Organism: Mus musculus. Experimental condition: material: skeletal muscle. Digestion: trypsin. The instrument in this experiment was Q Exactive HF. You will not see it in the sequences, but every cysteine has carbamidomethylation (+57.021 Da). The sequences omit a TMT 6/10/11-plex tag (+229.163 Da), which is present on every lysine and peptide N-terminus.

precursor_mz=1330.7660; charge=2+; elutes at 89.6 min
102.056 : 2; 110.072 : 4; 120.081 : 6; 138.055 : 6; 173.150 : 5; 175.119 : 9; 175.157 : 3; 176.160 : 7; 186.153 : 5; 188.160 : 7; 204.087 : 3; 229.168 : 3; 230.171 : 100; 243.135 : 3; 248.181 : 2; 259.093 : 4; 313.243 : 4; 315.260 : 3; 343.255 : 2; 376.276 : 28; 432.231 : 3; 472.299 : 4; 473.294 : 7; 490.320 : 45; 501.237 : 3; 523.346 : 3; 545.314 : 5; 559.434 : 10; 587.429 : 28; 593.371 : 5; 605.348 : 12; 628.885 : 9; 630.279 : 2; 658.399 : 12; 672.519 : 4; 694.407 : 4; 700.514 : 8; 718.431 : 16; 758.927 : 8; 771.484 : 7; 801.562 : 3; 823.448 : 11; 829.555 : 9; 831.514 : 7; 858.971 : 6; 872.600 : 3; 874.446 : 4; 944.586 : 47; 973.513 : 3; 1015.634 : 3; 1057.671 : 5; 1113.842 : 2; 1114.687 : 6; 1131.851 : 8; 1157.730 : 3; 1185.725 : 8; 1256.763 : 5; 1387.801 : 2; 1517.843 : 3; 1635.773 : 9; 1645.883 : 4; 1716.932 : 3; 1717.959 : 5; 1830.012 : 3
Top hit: KIEDLGAAMEEALILDNK
Certainty: almost certain, 99%
Modified residues: only the fixed ones | Explained intensity: 72% | Cleavages seen: 17 of 17 | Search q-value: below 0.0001 | Protein match: Spectrin alpha chain, non-erythrocytic 1 (Sptan1, P16546) | Location: 2264-2281 | Species: Mus musculus | Observed mass: 2659.517 Da | Order not fixed by the main ion series: none
Labelled peaks:
102.056  Imm-E
230.171  intact tag
243.135  int IE
259.093  int EE
376.276  y1
473.294  y2-NH3
490.320  y2
559.434  a1
587.429  b1
605.348  y3
672.519  a2
694.407  b9 2+
700.514  b2
718.431  y4
758.927  b10 2+
801.562  a3
823.448  b11 2+
829.555  b3
831.514  y5
858.971  b12 2+
944.586  b4
1015.634  y7
1057.671  b5
1114.687  b6
1157.730  a7
1185.725  b7
1256.763  b8
1387.801  b9
1645.883  b11
1716.932  b12
1830.012  b13